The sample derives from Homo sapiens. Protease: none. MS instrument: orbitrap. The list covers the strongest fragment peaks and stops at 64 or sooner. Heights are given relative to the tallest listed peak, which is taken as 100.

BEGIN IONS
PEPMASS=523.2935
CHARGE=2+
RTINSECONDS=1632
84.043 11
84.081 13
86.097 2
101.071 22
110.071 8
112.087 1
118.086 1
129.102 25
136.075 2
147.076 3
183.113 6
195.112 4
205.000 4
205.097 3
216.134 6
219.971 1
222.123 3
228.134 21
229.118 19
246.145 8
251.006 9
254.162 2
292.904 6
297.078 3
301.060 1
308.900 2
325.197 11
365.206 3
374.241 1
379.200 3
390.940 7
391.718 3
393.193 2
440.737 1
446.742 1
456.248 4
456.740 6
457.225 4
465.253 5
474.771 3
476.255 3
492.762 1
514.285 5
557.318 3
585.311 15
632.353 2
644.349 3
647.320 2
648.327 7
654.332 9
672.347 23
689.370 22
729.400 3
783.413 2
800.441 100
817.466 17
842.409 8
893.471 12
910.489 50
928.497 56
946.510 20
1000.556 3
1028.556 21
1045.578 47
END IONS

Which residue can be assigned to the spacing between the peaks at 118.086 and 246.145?
Between the peaks lies a gap of 128.059, matching glutamine (Q), for which the residue mass is 128.059.

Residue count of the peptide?
The peptide is 9 residues long.

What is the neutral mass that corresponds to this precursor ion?
A neutral mass of 1044.572 Da follows from (m/z − 1.00728) × 2.

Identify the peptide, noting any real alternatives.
{"APRPYSKQV": "high"}

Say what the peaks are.
118.086: y(1)+ | 246.145: y(2)+ | 374.241: y(3)+ | 325.197: b(3)+ | 585.311: b(5)+ | 672.347: b(6)+ | 800.441: b(7)+ | 928.497: b(8)+ | 228.134: y(2)-H2O+ | 229.118: y(2)-NH3+ | 654.332: b(6)-H2O+ | 783.413: b(7)-NH3+ | 391.718: b(7)-H2O++ | 910.489: b(8)-H2O+ | 557.318: a(5)+ | 644.349: a(6)+ | 514.285: parent-H2O++ | 1045.578: parent+ | 216.134: int SK | 254.162: int PR | 379.200: int YSK | 729.400: int PRPYSK | 84.043: immonium Q-NH3 | 84.081: immonium K-NH3 | 101.071: immonium Q | 112.087: immonium R-NH3 | 136.075: immonium Y